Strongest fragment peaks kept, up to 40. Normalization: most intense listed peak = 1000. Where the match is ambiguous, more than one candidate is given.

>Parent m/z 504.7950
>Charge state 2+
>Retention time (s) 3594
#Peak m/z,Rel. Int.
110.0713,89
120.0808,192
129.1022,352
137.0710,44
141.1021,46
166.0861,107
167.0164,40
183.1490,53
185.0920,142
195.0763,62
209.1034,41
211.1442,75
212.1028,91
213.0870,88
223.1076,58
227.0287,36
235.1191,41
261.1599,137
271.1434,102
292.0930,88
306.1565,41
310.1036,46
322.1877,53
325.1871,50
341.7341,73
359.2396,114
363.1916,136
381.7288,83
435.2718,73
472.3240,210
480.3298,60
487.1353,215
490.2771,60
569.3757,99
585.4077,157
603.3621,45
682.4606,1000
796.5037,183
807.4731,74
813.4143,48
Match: DPNPLIRAL
Assignment confidence: 99%
Also possible: none close
Modifications: none
Error: -0.9 ppm
Bond coverage: 5 of 8
Identified fragments: [(183.1490, "int. PL-28"), (185.0920, "a2"), (195.0763, "b2-18"), (211.1442, "int. PL"), (212.1028, "int. PN"), (213.0870, "b2"), (310.1036, "b3-17"), (325.1871, "int. NPL"), (341.7341, "y6^2+"), (359.2396, "y3"), (472.3240, "y4"), (480.3298, "int. PLIR"), (585.4077, "y5"), (682.4606, "y6"), (796.5037, "y7")]

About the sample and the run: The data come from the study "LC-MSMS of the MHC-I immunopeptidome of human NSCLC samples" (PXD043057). Organism of origin: Homo sapiens. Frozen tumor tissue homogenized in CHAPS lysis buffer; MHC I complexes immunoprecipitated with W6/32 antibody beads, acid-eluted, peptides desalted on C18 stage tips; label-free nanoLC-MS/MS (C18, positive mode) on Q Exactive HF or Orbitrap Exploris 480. These are peptides measured without any protease digest.